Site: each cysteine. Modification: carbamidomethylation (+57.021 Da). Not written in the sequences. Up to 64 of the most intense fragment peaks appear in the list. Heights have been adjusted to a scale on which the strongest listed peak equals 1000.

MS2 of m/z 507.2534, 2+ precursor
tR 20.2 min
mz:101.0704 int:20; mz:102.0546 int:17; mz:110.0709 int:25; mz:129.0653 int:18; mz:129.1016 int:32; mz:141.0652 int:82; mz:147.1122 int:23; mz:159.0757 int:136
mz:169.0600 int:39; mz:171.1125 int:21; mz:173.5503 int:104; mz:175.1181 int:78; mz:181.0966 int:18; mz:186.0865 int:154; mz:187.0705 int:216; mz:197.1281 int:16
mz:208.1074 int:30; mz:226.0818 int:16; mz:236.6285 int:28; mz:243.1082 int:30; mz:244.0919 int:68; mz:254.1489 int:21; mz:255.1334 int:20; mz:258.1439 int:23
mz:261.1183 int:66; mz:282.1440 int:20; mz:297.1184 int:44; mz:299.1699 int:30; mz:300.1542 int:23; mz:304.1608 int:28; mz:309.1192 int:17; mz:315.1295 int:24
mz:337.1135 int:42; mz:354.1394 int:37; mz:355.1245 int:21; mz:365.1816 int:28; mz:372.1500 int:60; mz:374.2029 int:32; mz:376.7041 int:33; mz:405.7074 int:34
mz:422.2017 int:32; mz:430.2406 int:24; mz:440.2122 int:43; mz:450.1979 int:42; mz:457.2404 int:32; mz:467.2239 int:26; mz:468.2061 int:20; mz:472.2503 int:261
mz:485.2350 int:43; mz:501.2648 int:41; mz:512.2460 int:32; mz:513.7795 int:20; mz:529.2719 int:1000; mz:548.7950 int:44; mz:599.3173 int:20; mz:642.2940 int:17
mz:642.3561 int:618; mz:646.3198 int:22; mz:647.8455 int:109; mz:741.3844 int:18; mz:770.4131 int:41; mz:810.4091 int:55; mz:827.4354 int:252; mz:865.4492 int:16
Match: GEGGAQPLER
How sure: 98%
Alternative assignments: none found
Modified residues: none
Formula: C41H68N14O16
Calculated monoisotopic mass: 1012.4938 Da
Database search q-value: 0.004
From protein: Rho GTPase-activating protein 31 (Arhgap31, A6X8Z5)
Location: 1207-1216
Species: Mus musculus
Specificity: one end was not made by the enzyme
Order not fixed by the main ion series: G1-E2, G4-A5, Q6-L8
Annotated peaks:
101.0704 immonium Q
102.0546 immonium E
159.0757 a2
169.0600 b2-H2O
175.1181 y1
186.0865 internal GGA
187.0705 b2
226.0818 b3-H2O
244.0919 b3
304.1608 y2
315.1295 internal EGGA
354.1394 b5-H2O
372.1500 b5
376.7041 y7-H2O++
405.7074 y8-NH3++
642.3561 y5
770.4131 y7
810.4091 y8-NH3
827.4354 y8

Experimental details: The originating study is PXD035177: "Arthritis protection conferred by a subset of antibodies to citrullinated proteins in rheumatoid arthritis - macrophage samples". In terms of species, the sample is from Mus musculus. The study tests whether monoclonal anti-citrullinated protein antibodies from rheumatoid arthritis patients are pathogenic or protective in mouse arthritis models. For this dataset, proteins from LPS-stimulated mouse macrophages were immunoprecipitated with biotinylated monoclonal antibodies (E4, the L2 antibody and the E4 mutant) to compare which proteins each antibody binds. Sample details: material: macrophage protein extract; treatment: LPS stimulation overnight; dose: 500 ng/ml LPS; extract: immunoprecipitation with biotinylated monoclonal antibody. The protein sample was treated with trypsin for digestion. Instrument = Orbitrap Fusion Lumos; fragmentation = HCD.